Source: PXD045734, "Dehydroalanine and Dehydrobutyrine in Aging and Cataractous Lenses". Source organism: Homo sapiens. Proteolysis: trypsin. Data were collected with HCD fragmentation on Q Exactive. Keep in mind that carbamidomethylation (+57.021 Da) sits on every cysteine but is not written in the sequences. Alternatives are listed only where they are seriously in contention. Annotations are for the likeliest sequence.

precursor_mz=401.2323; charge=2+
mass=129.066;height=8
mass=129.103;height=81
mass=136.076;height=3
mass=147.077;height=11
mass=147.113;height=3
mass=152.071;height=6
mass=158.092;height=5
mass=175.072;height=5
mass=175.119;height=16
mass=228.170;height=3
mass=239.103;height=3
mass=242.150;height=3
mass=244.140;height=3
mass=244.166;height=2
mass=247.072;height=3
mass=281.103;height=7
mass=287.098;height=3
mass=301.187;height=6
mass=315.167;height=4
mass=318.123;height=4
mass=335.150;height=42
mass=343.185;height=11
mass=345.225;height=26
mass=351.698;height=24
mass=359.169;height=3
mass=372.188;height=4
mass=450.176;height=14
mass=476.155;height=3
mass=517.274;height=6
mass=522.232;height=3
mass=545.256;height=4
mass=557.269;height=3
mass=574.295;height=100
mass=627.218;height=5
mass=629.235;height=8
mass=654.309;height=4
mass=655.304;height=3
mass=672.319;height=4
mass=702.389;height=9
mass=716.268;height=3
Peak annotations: {"y1": 175.12, "y3": 345.23, "y5": 517.27, "y6": 574.30, "y7": 702.39, "y7(2+)": 351.70, "b2": 228.17, "y1-17": 158.09, "y6-17": 557.27, "y7-17(2+)": 343.19, "internal GGDG": 287.10}
Putative IDs:
* VKGGDGIR | 0.99
PTMs: none | Calculated mass: 800.4505 Da | Protein: LIM and cysteine-rich domains protein 1 (LMCD1, Q9NZU5) | Position in protein: 85-92 | Residues whose order the peaks leave open: G4-D5, G6-I7